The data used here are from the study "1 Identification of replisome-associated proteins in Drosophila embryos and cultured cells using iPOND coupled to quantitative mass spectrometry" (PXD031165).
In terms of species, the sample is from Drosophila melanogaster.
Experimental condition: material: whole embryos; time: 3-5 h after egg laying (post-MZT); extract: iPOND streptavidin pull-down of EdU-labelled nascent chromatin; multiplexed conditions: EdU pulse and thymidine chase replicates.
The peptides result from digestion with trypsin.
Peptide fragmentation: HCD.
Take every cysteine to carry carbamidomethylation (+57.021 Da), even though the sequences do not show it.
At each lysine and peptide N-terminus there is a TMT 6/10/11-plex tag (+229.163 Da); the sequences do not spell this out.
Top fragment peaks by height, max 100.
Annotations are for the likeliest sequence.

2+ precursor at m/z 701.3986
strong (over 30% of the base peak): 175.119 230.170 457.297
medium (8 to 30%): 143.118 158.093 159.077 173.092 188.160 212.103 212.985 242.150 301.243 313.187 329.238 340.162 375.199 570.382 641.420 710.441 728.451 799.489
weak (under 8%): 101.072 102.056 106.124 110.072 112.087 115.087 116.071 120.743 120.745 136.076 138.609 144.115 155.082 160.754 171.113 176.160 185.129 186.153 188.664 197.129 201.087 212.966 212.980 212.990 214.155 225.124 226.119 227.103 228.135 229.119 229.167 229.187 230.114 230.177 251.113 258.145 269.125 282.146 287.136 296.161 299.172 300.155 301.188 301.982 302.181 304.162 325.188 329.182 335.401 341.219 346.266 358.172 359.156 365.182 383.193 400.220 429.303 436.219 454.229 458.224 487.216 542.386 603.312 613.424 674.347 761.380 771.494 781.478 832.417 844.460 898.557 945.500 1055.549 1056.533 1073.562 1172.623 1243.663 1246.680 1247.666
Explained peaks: y1 175.12, y2 304.16, y3 375.20, y5 603.31, y6 674.35, y7 761.38, y8 832.42, y9 945.50, y10 1073.56, b1 329.24, b2 457.30, b3 570.38, b4 641.42, b5 728.45, b6 799.49, b7 898.56, y1-17 158.09, y2-17 287.14, y3-17 358.17, y4-17 487.22, y10-18 1055.55, y10-17 1056.53, b5-18 710.44, b6-18 781.48, a1 301.24, a2 429.30, a3 542.39, a4 613.42, a6 771.49, int(AV-28) 143.12, int(AS) 159.08, int(AV) 171.11, int(EA-28) 173.09, int(LA) 185.13, int(EA) 201.09, int(ASA-18) 212.10, int(QL-28) 214.16, int(VE) 229.12, int(ASA) 230.11, int(QL) 242.15, int(SAV) 258.15, int(AVE-18) 282.15, int(AVE) 300.16, int(QLA) 313.19, int(ASAV) 329.18, int(QLAS) 400.22, imm(Q) 101.07, imm(E) 102.06, imm(R-17) 112.09, tag ion 230.17
Peptide: VQLASAVEAER
Est. probability: 99%
PTMs: only the fixed ones; Chemical formula: C57[13C]4H105N16[15N]O20; Monoisotopic mass: 1400.7826 Da; Explained intensity: 72%; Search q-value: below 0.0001; Order taken from the database: none